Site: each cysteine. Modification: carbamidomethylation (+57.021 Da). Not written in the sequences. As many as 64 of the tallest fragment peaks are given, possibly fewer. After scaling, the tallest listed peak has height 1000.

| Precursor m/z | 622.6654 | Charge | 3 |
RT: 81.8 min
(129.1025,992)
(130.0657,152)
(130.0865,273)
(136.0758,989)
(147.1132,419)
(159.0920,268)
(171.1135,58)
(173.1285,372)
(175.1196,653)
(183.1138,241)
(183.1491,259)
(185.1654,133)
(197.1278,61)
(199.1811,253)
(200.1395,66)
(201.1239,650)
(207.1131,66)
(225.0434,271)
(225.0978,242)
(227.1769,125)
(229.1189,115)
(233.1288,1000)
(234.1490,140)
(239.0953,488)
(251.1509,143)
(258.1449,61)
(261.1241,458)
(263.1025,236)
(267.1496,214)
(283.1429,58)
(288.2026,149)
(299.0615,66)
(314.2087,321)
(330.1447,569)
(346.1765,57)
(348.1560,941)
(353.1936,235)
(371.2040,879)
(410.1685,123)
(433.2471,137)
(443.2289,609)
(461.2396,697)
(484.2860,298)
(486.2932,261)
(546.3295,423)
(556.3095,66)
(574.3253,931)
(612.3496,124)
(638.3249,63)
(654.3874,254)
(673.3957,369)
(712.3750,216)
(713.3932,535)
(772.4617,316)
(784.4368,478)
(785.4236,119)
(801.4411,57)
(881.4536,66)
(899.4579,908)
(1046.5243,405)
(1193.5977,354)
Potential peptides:
#1 PYSLLVFFDATQLHSK (99%)
Mods: none
Theoretical neutral mass: 1864.9723 Da
Error: +1.1 ppm
Explained intensity: 78%
Precursor neutral mass: 1864.974 Da
Order not fixed by the main ion series: P1-Y2
What each peak is:
- y1-H2O, 129.1025
- y1-NH3, 130.0865
- imm. Y, 136.0758
- y1, 147.1132
- int(SL-CO), 173.1285
- int(SL-H2O), 183.1138
- int(LL-CO), 199.1811
- int(SL), 201.1239
- int(HS), 225.0978
- int(LL), 227.1769
- a2, 233.1288
- y2, 234.1490
- int(LH), 251.1509
- b2, 261.1241
- int(FD), 263.1025
- int(SLL), 314.2087
- b3-H2O, 330.1447
- b3, 348.1560
- y3-H2O, 353.1936
- y3, 371.2040
- int(FFD), 410.1685
- a4, 433.2471
- b4-H2O, 443.2289
- b4, 461.2396
- y4, 484.2860
- a5, 546.3295
- b5-H2O, 556.3095
- b5, 574.3253
- y5, 612.3496
- y11-NH3++, 638.3249
- b6, 673.3957
- y6, 713.3932
- y7, 784.4368
- y8-H2O, 881.4536
- y8, 899.4579
- y9, 1046.5243
- y10, 1193.5977

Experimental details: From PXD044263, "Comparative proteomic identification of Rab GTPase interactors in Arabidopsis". Sample organism: Arabidopsis thaliana. Digestion protease: trypsin. Instrument of acquisition: Q Exactive.